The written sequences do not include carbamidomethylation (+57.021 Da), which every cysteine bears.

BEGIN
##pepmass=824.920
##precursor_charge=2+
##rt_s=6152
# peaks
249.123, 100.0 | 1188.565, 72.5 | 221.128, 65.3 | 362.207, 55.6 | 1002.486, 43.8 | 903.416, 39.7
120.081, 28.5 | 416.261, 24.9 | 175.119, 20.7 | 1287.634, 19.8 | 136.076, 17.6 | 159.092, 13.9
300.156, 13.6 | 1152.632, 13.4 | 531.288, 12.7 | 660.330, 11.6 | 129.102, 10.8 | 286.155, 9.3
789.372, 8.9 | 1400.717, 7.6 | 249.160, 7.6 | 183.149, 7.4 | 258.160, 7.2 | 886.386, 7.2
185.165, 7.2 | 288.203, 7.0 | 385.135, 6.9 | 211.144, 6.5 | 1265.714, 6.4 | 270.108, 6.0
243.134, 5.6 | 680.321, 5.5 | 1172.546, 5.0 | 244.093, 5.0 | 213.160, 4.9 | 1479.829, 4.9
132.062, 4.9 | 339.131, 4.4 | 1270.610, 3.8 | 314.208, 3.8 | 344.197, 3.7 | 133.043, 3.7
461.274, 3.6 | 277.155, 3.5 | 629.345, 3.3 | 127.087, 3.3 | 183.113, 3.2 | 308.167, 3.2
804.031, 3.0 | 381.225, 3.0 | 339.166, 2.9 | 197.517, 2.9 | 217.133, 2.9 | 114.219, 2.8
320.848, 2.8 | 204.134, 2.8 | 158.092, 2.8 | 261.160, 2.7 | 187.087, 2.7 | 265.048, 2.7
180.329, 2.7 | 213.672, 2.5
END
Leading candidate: TFLVWVNEEDQIR
Confidence: low
Other contenders: TFLVWVNEEDQLR (low)
The sequence fits with Ile and with Leu.
Measured neutral mass: 1647.825 Da
Interpreted peaks, taking the likeliest candidate: y1 at 175.119, y2 at 288.203, y3 at 416.261, y4 at 531.288, y5 at 660.330, y6 at 789.372, y7 at 903.416, y8 at 1002.486, y9 at 1188.565, y10 at 1287.634, y11 at 1400.717, b2 at 249.123, b3 at 362.207, b4 at 461.274, y1-NH3 at 158.092, y7-NH3 at 886.386, y10-NH3 at 1270.610, b3-H2O at 344.197, b5-H2O at 629.345, a2 at 221.128, internal LV-CO at 185.165, internal LV at 213.160, internal NE at 244.093, internal VW-CO at 258.160, internal FL at 261.160, internal VW at 286.155, imm. F at 120.081, imm. W at 159.092

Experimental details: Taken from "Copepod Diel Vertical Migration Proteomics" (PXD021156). Sample conditions: organism: Pleuromamma xiphias; material: whole body (single copepod); setting: open ocean, subtropical Atlantic, plankton tow. Enzyme used for proteolysis: trypsin. Spectra from Q Exactive, fragmentation method HCD.